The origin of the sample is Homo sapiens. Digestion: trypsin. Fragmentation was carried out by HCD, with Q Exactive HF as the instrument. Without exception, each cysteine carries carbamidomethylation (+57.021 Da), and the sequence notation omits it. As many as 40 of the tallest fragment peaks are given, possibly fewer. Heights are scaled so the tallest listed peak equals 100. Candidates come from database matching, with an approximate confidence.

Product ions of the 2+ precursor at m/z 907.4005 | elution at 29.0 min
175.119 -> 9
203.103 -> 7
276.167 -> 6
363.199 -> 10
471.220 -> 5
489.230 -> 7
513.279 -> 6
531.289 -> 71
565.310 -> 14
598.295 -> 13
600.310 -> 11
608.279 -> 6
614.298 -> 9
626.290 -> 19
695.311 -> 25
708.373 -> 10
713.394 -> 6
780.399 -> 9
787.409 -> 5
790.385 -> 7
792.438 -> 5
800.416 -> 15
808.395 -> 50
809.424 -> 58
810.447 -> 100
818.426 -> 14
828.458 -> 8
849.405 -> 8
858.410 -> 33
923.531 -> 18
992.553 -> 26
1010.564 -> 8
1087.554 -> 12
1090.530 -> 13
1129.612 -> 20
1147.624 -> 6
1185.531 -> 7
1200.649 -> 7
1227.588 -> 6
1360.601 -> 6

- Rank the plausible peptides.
  TTSQAHS(ph)LPLS(ph)PASTR
Certainty: very strong

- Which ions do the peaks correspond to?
  175.119 is y1+ | 276.167 is y2+ | 363.199 is y3+ | 531.289 is y5+ | 203.103 is b2+ | 489.230 is b5+ | 626.290 is b6+ | 513.279 is y5-H2O+ | 600.310 is y6-H3PO4+ | 713.394 is y7-H3PO4+ | 810.447 is y8-H3PO4+ | 923.531 is y9-H3PO4+ | 1090.530 is y10-H3PO4+ | 1227.588 is y11-H3PO4+ | 614.298 is y11-H3PO4++ | 471.220 is b5-H2O+ | 608.279 is b6-H2O+ | 695.311 is b7-H3PO4+ | 808.395 is b8-H3PO4+ | 1185.531 is b11-H3PO4+ | 598.295 is a6+ | 858.410 is p-H3PO4++

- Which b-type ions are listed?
  b2, b5 and b6.

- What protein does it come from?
  Nuclear factor NF-kappa-B p105 subunit (NFKB1, P19838), residues 897 to 912.

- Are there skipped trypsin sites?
  Count: 0.

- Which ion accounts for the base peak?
  The identity of the m/z 810.447 peak is y8-H3PO4+: the last 8 residues (PLSPASTR), charge 1+ after loss of phosphoric acid.